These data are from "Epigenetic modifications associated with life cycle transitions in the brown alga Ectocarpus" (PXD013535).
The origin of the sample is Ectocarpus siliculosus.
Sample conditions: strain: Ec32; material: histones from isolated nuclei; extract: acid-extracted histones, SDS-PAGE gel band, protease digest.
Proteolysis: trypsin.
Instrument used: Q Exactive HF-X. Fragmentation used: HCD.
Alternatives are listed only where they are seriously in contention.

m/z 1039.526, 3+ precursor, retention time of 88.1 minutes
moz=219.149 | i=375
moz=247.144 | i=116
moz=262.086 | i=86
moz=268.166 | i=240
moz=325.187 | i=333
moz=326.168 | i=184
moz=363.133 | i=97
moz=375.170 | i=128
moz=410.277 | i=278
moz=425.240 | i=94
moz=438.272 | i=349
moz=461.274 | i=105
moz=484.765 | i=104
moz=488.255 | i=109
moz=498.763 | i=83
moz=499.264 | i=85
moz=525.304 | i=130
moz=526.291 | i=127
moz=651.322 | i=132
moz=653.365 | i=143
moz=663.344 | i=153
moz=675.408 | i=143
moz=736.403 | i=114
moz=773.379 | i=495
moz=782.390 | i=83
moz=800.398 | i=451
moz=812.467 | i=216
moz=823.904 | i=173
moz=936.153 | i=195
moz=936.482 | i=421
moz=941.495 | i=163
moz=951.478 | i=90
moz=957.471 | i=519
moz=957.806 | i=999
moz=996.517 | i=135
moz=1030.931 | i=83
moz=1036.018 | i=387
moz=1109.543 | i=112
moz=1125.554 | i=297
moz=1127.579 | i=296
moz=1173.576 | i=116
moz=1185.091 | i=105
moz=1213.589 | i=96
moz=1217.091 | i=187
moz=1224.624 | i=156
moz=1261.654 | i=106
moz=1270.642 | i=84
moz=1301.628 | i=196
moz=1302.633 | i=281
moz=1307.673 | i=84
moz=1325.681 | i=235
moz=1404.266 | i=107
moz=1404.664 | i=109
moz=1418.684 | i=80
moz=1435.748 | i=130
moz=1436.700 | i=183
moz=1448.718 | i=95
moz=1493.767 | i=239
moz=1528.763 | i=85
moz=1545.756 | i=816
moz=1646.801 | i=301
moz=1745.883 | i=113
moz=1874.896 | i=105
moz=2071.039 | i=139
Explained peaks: 461.274 -> y4; 675.408 -> y6 +TL; 812.467 -> y7 +H; 941.495 -> y8 +E; 1127.579 -> y9 +W; 1301.628 -> y10 +C(+71.04); 651.322 -> y10^2; 1448.718 -> y11 +F; 1545.756 -> y12 +P; 773.379 -> y12^2; 1646.801 -> y13 +T; 823.904 -> y13^2; 1745.883 -> y14 +V; 1874.896 -> y15 +E; 2071.039 -> y17 +PV; 1036.018 -> y17^2; 1109.543 -> y18^2 +M(+15.99); 1173.576 -> y20^2 +GA; 1217.091 -> y21^2 +S; 247.144 -> b2 +FV; 1185.091 -> y21-64^2; 1125.554 -> b12-18; 1224.624 -> b13-18; 219.149 -> a2; 268.166 -> internal PGL; 325.187 -> internal PGLG; 363.133 -> internal SGAM(+15.99); 425.240 -> internal PVEV; 438.272 -> internal PGLGI; 525.304 -> internal PGLGIS; 526.291 -> internal PVEVT; 1302.633 -> y10+i
Proposed sequence: FVPGLGISGAM(+15.99)PVEVTPFC(+71.04)WEHTLNTVK
Confidence: 0.90
Molecular formula: C143H218N34O40S2
Monoisotopic mass: 3115.5511 Da
Bond coverage: 16 of 27
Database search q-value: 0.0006
From protein: ribose-5-phosphate isomerase (RPI, D8LDV8)
Taxon: Ectocarpus siliculosus
Residues whose order the peaks leave open: F1-V2, P3-I7, G9-A10, P12-V13, T23-L24, N25-K28